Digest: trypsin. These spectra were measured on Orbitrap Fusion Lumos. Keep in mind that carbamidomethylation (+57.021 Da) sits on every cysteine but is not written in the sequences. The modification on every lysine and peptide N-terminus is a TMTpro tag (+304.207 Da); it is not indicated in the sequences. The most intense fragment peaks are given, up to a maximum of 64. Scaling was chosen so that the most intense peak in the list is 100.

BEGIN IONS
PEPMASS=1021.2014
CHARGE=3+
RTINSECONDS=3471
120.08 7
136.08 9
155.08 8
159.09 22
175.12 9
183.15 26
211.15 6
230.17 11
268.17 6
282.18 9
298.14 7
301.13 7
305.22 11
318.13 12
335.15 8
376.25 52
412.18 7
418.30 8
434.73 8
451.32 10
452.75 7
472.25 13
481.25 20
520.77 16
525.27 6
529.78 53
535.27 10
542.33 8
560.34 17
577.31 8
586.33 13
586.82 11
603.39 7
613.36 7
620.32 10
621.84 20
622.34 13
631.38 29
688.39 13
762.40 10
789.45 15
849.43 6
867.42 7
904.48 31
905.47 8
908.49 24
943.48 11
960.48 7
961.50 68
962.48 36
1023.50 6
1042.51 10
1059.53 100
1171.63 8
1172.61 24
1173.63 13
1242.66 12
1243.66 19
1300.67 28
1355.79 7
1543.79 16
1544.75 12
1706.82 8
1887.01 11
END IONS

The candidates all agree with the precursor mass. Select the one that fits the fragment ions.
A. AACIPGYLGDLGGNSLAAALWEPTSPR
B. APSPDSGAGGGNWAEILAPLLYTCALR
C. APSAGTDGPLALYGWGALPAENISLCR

(C)
Series b and y, matched ions: 2 for A, 4 for B and 22 for C.

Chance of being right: 0.99
Peaks accounted for: imm(Y) at 136.08 | GP internal at 155.08 | imm(W) at 159.09 | y1 at 175.12 | PL-CO internal at 183.15 | PL internal at 211.15 | GPL internal at 268.17 | PLA internal at 282.18 | GWG internal at 301.13 | tag ion at 305.22 | y2-NH3 at 318.13 | y2 at 335.15 | b1 at 376.25 | PAEN internal at 412.18 | PAENI internal at 525.27 | y4 at 535.27 | b3-H2O at 542.33 | b3 at 560.34 | y10^2+ at 586.82 | b4-H2O at 613.36 | y11^2+ at 622.34 | b4 at 631.38 | b5 at 688.39 | y6 at 762.40 | b6 at 789.45 | b7 at 904.48 | b8-H2O at 943.48 | b8 at 961.50 | y8 at 962.48 | y9-NH3 at 1042.51 | y9 at 1059.53 | b10 at 1171.63 | y10 at 1172.61 | b11 at 1242.66 | y11 at 1243.66 | y12 at 1300.67 | y14 at 1543.79 | y15 at 1706.82